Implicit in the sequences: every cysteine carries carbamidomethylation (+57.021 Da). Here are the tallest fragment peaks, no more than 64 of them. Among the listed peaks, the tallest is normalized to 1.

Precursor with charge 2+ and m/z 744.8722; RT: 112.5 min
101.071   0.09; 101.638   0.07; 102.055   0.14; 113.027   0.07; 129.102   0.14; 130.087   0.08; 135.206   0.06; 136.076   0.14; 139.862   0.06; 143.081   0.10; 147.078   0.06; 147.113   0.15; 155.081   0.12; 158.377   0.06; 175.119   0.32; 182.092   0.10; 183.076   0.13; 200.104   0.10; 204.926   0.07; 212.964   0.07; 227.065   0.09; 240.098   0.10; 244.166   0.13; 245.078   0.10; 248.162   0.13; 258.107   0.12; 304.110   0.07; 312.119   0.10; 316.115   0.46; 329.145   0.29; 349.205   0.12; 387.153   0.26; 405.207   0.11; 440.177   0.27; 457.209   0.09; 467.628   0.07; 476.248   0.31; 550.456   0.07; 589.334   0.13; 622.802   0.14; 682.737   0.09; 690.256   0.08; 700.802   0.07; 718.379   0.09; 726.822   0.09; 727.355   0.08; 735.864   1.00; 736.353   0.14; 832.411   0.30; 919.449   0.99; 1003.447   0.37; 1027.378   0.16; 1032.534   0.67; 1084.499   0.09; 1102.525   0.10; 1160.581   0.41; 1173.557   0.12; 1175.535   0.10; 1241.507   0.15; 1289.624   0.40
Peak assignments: a(1) 101.071, imm. E 102.055, y(1) 175.119, b(2)-H2O 182.092, b(2)-NH3 183.076, b(2) 200.104, EQ-H2O internal 240.098, EQ internal 258.107, b(3)-NH3 312.119, b(3) 329.145, y(3) 405.207, b(4)-NH3 440.177, b(4) 457.209, y(4) 476.248, y(5) 589.334, y(6) 718.379, p-H2O^2+ 735.864, p-NH3^2+ 736.353, y(7) 832.411, y(8) 919.449, y(9) 1032.534, y(10) 1160.581, y(11) 1289.624
Potential peptides:
1. QAEQLSNELATER - 99%
Molecular formula: C60H101N19O25
Calculated monoisotopic mass: 1487.7216 Da
Error: +5.5 ppm
Share of listed intensity explained: 59%
Species: Homo sapiens
Observed mass: 1487.730 Da
Stretches of unproven order: Q1-A2, T11-E12

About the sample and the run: The biological material was derived from Homo sapiens. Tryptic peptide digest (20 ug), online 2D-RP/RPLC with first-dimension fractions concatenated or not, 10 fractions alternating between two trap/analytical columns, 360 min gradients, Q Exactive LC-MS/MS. Experimental condition: fraction: 03. Which fragmentation method? HCD.